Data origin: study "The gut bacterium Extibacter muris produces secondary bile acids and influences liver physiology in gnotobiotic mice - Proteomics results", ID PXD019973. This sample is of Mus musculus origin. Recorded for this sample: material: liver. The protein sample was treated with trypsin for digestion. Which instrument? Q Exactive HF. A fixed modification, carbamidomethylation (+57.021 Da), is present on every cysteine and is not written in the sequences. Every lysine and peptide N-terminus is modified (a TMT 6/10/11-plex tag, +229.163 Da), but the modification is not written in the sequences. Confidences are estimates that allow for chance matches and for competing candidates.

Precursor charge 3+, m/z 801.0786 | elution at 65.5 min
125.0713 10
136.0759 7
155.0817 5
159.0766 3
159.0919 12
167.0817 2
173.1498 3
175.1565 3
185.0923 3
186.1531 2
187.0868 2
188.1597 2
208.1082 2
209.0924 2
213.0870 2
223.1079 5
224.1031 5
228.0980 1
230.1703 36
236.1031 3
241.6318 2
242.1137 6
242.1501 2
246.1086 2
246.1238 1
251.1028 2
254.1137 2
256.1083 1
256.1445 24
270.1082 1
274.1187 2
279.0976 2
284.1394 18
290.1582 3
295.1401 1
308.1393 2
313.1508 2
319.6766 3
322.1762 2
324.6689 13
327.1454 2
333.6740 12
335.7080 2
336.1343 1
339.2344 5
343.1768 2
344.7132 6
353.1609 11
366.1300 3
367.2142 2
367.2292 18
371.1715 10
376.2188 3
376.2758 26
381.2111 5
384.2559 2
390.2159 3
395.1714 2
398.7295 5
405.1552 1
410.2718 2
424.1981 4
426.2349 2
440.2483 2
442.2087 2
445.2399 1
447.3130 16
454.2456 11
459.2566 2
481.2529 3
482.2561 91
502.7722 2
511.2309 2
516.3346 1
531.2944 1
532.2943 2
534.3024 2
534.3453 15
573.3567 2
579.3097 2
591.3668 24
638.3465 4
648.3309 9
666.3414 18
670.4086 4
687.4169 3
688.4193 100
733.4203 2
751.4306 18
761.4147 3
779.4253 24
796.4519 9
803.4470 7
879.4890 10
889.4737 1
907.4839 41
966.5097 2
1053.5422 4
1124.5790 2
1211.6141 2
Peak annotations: y1 +K at 376.28 | y2 +A at 447.31 | y3 +S at 534.35 | y4 +G at 591.37 | y5 +P at 688.42 | y5(2+) at 344.71 | y6 +D at 803.45 | y7 +Y at 966.51 | y8 +S at 1053.54 | y9 +A at 1124.58 | y10 +S at 1211.61 | b1 +H at 367.23 | b2 +D at 482.26 | b2(2+) at 241.63 | b3 +P at 579.31 | b3(2+) at 290.16 | b4 +S at 666.34 | b4(2+) at 333.67 | b5 +L at 779.43 | b5(2+) at 390.22 | b6 +Q at 907.48 | b6(2+) at 454.25 | b7(2+) +P at 502.77 | y3-18 at 516.33 | y4-18 at 573.36 | y5-18 at 670.41 | y5-18(2+) at 335.71 | b4-18 at 648.33 | b4-18(2+) at 324.67 | b5-18 at 761.41 | b5-18(2+) at 381.21 | b6-18 at 889.47 | b6-18(2+) at 445.24 | a1 at 339.23 | a4 at 638.35 | a5 at 751.43 | a6 at 879.49 | int. PG at 155.08 | int. SA at 159.08 | int. PS-18 at 167.08 | int. PS at 185.09 | int. DP at 213.09 | int. SY-28 at 223.11 | int. PGS-18 at 224.10 | int. SAS-18 at 228.10 | int. PGS at 242.11 | int. LQ at 242.15 | int. SAS at 246.11 | int. WS-28 at 246.12 | int. SY at 251.10 | int. WS-18 at 256.11 | int. PW-28 at 256.14 | int. DPG at 270.11 | int. WS at 274.12 | int. YD at 279.10 | int. PW at 284.14 | int. PGSA at 313.15 | int. PWS-18 at 353.16 | int. SYD at 366.13 | int. PWS at 371.17 | int. PSLQ at 426.23 | int. PWSA at 442.21 | immonium Y at 136.08 | immonium W at 159.09 | tag ion at 230.17
Peptide candidates:
1) HDPSLQPWSASYDPGSAK (very strong, 99%)
Molecular formula: C102[13C]8H163N25[15N]2O33
Monoisotopic mass: 2400.2116 Da
Mass error: +1.0 ppm
Explained intensity: 88%
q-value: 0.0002
Observed mass: 2400.214 Da